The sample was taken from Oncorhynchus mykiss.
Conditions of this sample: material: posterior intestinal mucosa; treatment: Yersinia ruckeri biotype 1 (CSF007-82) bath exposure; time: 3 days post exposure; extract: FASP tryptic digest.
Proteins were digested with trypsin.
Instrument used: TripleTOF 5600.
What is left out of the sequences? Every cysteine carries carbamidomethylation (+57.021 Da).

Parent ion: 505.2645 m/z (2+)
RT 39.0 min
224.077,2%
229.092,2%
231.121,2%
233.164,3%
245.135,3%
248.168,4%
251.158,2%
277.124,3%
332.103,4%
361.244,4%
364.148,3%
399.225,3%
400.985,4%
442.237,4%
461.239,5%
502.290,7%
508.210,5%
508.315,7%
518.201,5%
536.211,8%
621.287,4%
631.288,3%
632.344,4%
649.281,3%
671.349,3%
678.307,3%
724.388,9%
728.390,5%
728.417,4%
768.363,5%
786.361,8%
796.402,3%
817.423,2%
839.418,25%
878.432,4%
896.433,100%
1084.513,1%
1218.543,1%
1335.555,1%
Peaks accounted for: y3 = 361.24; y4 = 508.32; y6 = 724.39; y7 = 839.42; y8 = 896.43; b6 = 649.28; y8-H2O = 878.43; a6 = 621.29; internal SEF = 364.15
Matches:
* IGDSEFITK	near certain, 99%
Modified residues: none
Chemical formula: C45H72N10O16
Calculated mass: 1008.5128 Da
Bonds covered: 5 of 8
Order not shown by the fragments: S4-E5, I7-K9